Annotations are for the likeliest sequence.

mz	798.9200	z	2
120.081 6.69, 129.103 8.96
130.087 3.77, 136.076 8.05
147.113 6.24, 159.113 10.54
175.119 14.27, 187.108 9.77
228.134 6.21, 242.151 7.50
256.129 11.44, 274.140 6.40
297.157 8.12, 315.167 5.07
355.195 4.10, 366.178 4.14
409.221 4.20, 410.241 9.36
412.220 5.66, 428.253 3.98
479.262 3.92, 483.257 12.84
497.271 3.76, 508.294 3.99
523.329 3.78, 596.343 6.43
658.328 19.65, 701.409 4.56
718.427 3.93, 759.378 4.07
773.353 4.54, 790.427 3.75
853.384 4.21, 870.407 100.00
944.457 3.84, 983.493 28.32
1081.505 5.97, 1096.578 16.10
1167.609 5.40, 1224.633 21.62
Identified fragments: 175.119 [y1 +R]; 658.328 [y6]; 773.353 [y7 +D]; 870.407 [y8 +P]; 983.493 [y9 +L]; 1096.578 [y10 +L]; 1167.609 [y11 +A]; 1224.633 [y12 +G]; 187.108 [b2 +SV]; 274.140 [b3 +S]; 853.384 [y8-17]; 256.129 [b3-18]; 355.195 [b4-18]; 412.220 [b5-18]; 483.257 [b6-18]; 596.343 [b7-18]; 159.113 [a2]; 228.134 [VGA internal]; 242.151 [GAL internal]; 315.167 [SVGA internal]
Candidate: SVSVGALLPDATSSHR
How sure: very strong
Molecular formula: C67H113N21O24 | Monoisotopic mass: 1595.8267 Da | Precursor error: -0.8 ppm | From protein: Host cell factor 1 (HCFC1, P51610) | Location: 1370-1385 | Precursor neutral mass: 1595.825 Da

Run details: Species: Homo sapiens. Spectra were acquired by HCD fragmentation.